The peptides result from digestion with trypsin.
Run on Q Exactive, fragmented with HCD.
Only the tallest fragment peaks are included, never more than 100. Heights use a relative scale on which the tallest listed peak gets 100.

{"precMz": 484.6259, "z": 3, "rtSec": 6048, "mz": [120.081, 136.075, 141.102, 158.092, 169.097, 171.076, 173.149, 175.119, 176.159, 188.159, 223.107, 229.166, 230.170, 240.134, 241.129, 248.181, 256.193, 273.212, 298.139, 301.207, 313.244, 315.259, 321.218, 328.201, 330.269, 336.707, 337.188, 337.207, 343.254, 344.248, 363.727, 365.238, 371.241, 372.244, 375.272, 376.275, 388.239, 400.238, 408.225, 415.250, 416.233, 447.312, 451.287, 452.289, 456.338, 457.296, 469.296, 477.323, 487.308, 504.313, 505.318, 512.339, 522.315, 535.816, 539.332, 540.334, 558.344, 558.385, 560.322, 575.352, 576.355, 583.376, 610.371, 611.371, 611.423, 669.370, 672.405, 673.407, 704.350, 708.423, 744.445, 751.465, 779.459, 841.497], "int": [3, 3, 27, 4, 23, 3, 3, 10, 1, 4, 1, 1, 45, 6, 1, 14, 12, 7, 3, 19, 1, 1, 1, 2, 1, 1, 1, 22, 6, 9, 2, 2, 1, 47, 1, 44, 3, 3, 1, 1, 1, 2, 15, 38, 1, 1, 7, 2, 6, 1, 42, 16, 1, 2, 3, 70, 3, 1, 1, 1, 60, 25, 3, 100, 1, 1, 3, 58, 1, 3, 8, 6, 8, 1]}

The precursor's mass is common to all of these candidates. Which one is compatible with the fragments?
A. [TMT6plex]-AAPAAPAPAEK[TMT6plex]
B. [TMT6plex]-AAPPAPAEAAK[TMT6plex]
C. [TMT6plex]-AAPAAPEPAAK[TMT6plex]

A = [TMT6plex]-AAPAAPAPAEK[TMT6plex]. A count of matched b and y ions gives 14 for A, 5 for B and 10 for C.

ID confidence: firm, 99%
Peaks accounted for:
AP-CO internal	141.10
AP internal	169.10
whole tag	230.17
APA internal	240.13
a(1)	273.21
PAE internal	298.14
b(1)	301.21
y(4)-H2O++	328.20
PAAP internal	337.19
y(4)++	337.21
a(2)	344.25
b(2)	372.24
y(1)	376.28
PAAPA internal	408.23
b(3)-H2O	451.29
b(3)	469.30
y(2)-H2O	487.31
y(2)	505.32
a(4)	512.34
b(4)	540.33
y(3)-H2O	558.34
y(3)	576.36
a(5)	583.38
b(5)	611.37
y(4)	673.41
b(6)	708.42
y(5)	744.45
a(7)	751.47
b(7)	779.46
y(6)	841.50